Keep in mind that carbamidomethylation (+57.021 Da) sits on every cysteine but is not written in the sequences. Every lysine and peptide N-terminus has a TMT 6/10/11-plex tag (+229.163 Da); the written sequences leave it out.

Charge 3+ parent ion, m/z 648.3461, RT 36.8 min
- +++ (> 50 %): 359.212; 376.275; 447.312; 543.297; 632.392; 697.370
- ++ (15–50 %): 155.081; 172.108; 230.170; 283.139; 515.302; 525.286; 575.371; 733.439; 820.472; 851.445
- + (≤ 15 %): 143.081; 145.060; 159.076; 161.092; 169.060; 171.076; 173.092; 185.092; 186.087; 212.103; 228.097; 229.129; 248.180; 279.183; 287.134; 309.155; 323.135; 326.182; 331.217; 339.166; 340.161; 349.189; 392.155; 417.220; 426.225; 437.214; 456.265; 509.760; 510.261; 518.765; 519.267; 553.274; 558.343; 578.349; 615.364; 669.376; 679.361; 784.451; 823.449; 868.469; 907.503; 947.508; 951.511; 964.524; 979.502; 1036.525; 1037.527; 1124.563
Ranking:
1. EPSPGPGQGSSTGQAK (confident)
Mods: only the fixed ones
Elemental formula: C76[13C]8H137N21[15N]2O29
Monoisotopic mass: 1942.0162 Da
Error: +0.2 ppm
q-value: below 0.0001
From protein: Myosin 10A, isoform D (Myo10A, Q0KHU0)
Taxon: Drosophila melanogaster
Peak annotations:
b5 697.370
b3 543.297
y2 447.312
b1 359.212
y4 632.392
y1 376.275
whole tag 230.170
b3-H2O 525.286
internal PGQ 283.139
y5 733.439
a3 515.302
y3 575.371
internal PG 155.081
b7 851.445
y6 820.472
y8 964.524
a1 331.217
a5 669.376
b2 456.265
y3-NH3 558.343
internal PGPGQ 437.214
y7 907.503
internal GPGQ 340.161
internal GQ 186.087
b8 979.502
y4-NH3 615.364
internal PGPG 309.155
b5-H2O 679.361
a7 823.449
internal GPG 212.103
b9 M+1 1037.527
internal TG 159.076
internal TGQ 287.134
b9 1036.525
internal PS 185.092
a8 951.511
internal GS 145.060
internal PSPG 339.166

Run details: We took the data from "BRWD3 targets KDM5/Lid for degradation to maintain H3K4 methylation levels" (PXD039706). The sample material stems from Drosophila melanogaster. Recorded for this sample: material: embryos; time: 18-24 h after egg laying; extract: anti-HA immunoprecipitation; mixed conditions: BRWD3-HA IP and Oregon-R control IP, 3 replicates each. The digest was prepared with trypsin. Instrument: Orbitrap Fusion; fragmentation: HCD.